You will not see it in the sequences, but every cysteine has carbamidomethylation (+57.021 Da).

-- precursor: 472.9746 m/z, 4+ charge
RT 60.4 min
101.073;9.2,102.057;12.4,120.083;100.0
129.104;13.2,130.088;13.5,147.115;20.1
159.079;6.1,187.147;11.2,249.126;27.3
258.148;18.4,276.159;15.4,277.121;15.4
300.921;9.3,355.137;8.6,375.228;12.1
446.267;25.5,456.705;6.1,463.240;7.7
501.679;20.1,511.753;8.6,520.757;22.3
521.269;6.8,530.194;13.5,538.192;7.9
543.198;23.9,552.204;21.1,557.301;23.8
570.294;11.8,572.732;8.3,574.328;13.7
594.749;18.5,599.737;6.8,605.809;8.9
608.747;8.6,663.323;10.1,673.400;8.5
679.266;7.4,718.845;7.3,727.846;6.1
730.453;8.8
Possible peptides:
1. FEGTEDAVDTIVQAVEK, carrying a calcium ion in place of two protons (+37.947 Da) at an undetermined site, probability 90%
Protein: Enolase (eno, A0AAW9JYH5)
Taxon: Carnobacterium maltaromaticum
Precursor neutral mass: 1887.869 Da
Ions assigned: 147.115 = y1 +K, 276.159 = y2 +E, 375.228 = y3 +V, 446.267 = y4 +A, 574.328 = y5 +Q, 673.400 = y6 +V, 520.757 = y9²⁺ +D[+37.9469]TI, 570.294 = y10²⁺ +V, 605.809 = y11²⁺ +A, 663.323 = y12²⁺ +D, 727.846 = y13²⁺ +E, 277.121 = b2 +FE, 679.266 = b6, 129.104 = y1-H2O, 130.088 = y1-NH3, 258.148 = y2-H2O, 557.301 = y5-NH3, 511.753 = y9-H2O²⁺, 718.845 = y13-H2O²⁺, 249.126 = a2, 159.079 = GT internal, 101.073 = Q immonium, 102.057 = E immonium, 120.083 = F immonium

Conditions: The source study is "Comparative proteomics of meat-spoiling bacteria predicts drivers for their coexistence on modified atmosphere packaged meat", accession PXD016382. Sample details: material: bacterial cells; medium: meat simulation medium; time: exponential growth phase. Proteolysis: trypsin. Instrument and fragmentation method: Q Exactive HF-X, HCD.